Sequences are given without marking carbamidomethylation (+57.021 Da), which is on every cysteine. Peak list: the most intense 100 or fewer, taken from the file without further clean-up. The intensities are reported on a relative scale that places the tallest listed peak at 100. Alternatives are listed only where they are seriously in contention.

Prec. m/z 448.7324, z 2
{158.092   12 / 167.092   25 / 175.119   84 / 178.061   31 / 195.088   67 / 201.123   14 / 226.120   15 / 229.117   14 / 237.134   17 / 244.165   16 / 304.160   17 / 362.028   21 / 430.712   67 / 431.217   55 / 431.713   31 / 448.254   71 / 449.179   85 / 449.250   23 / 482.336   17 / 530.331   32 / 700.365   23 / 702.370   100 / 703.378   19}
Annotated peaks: y1 +R (175.119); y2 +E (304.160); y4 +LI (530.331); y6 +GD (702.370); b2 +GH (195.088); y1-NH3 (158.092); a2 (167.092); DL-CO internal (201.123); DL internal (229.117); y6 isotope (703.378)
Peptide: GHGDLIER
Posterior probability: 0.99
Molecular formula: C37H61N13O13 | Monoisotopic mass: 895.4512 Da | Error: -1.0 ppm | Backbone bonds with an ion: 4 of 7 | Taxon: Pseudomonas aeruginosa

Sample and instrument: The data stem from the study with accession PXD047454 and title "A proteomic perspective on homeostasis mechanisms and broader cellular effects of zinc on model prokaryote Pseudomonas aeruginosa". Species of origin: Pseudomonas aeruginosa PAO1. Experimental condition: material: cells; medium: M9 minimal medium; time: 16 h (mid-log phase). Digestion was done with trypsin. Instrument: Q Exactive.